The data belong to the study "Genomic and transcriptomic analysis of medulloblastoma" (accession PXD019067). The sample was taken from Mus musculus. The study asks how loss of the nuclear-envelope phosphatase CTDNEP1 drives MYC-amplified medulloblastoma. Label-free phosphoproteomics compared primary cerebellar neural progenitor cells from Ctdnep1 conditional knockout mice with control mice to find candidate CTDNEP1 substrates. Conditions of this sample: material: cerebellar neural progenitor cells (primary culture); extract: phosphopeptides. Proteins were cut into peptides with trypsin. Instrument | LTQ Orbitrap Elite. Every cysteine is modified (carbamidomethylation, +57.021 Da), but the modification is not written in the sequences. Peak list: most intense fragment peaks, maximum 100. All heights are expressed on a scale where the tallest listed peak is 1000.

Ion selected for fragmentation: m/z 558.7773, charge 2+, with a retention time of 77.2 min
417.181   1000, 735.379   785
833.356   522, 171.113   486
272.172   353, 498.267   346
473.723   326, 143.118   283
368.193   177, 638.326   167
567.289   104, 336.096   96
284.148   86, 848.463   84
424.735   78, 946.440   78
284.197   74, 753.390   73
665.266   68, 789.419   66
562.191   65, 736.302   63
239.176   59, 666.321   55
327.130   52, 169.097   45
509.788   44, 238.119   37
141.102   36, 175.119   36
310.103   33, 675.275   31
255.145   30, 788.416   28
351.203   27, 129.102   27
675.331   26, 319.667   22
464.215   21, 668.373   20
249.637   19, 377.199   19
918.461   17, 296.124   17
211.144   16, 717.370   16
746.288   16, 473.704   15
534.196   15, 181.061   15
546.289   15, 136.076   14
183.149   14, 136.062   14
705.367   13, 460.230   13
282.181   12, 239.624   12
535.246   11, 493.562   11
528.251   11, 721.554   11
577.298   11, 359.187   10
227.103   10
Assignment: AVLPAS[+79.9663]PEPR - 0.99
PTMs: phosphorylation on S6; Chemical formula: C46H78N13O17P; Theoretical neutral mass: 1115.5376 Da; Mass error: +2.2 ppm; Organism: Mus musculus; Stretches of unproven order: A1-V2, P7-E8
Fragment matches: y1 at 175.12, y2 at 272.17, y4 at 498.27, y5 at 665.27, y6 at 736.30, y7 at 833.36, y7²⁺ at 417.18, y8 at 946.44, y8²⁺ at 473.72, b2 at 171.11, b3 at 284.20, y2-NH3 at 255.15, y5-H3PO4 at 567.29, y5-H3PO4²⁺ at 284.15, y6-H3PO4 at 638.33, y6-H3PO4²⁺ at 319.67, y7-H3PO4 at 735.38, y7-H3PO4²⁺ at 368.19, y8-H3PO4 at 848.46, y8-H3PO4²⁺ at 424.74, a2 at 143.12, precursor-H3PO4²⁺ at 509.79, internal PA-CO at 141.10, internal PA at 169.10, internal LP-CO at 183.15, internal LP at 211.14, internal PE at 227.10, internal LPA at 282.18, internal PAS[+79.9663] at 336.10, internal PAS[+79.9663]PE at 562.19